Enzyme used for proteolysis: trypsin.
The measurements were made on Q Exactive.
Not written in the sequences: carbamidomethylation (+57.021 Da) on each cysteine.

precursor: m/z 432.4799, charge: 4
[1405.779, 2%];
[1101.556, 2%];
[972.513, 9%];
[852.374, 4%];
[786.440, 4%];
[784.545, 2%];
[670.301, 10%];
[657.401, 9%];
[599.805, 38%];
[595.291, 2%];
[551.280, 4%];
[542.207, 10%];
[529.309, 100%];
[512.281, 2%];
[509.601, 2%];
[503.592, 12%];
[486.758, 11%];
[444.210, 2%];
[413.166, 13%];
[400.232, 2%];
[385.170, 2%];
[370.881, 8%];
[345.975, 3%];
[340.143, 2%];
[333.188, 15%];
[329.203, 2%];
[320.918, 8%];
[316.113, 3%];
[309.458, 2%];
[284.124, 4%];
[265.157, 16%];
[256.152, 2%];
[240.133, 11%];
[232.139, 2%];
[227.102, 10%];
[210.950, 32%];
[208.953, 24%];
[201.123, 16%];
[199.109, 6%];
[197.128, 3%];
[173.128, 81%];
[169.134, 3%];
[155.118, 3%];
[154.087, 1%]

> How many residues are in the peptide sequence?
Length: 16 residues.

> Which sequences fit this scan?
TVEAKPEGEEKPVTGR (99%)

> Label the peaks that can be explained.
internal-PV-CO = 169.134; a2 = 173.128; internal-PV = 197.128; internal-PE-CO = 199.109; b2 = 201.123; internal-PE = 227.102; y2 = 232.139; b5-H2O++ = 256.152; b5++ = 265.157; internal-PEG = 284.124; internal-EGE = 316.113; y6++ = 329.203; y3 = 333.188; internal-PEGE = 413.166; internal-GEEK = 444.210; y9++ = 486.758; y14+++ = 509.601; b5-NH3 = 512.281; y5 = 529.309; internal-PEGEE = 542.207; y10++ = 551.280; b11++ = 599.805; y6 = 657.401; internal-PEGEEK = 670.301; y7 = 786.440; y9 = 972.513; y10 = 1101.556

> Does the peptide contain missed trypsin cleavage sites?
The peptide contains none.

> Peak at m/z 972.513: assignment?
m/z 972.513: y9, the last 9 residues (GEEKPVTGR), charge 1+.